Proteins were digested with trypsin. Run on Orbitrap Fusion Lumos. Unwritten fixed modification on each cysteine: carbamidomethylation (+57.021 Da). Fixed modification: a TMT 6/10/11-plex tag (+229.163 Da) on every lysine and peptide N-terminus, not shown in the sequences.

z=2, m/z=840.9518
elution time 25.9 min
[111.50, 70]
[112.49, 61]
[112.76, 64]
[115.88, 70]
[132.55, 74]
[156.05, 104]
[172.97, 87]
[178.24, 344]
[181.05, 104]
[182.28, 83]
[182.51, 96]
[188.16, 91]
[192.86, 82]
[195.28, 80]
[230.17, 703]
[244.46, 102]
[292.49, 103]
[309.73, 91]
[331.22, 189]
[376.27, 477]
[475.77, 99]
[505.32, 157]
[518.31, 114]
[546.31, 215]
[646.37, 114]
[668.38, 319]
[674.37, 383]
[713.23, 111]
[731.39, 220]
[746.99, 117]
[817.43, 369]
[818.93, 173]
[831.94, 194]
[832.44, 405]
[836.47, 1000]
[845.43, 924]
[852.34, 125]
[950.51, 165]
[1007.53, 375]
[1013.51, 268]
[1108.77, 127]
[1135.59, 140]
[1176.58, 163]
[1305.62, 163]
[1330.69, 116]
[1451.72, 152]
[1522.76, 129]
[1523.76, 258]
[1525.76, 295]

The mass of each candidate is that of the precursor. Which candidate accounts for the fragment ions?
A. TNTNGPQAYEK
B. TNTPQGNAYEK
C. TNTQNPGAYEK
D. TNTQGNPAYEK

D = TNTQGNPAYEK. How many b and y ions does each candidate match? 9 for A, 9 for B, 11 for C and 15 for D.

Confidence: firm
Assigned peaks: 836.47 [y5], 845.43 [b6], 230.17 [cleaved tag], 376.27 [y1], 832.44 [precursor-17^2+], 674.37 [b4], 1007.53 [y7], 817.43 [a6], 668.38 [y3], 1013.51 [b8], 731.39 [b5], 546.31 [b3], 831.94 [precursor-18^2+], 331.22 [b1], 950.51 [y6], 1176.58 [b9], 1305.62 [b10], 505.32 [y2], 1135.59 [y8], 646.37 [a4], 518.31 [a3]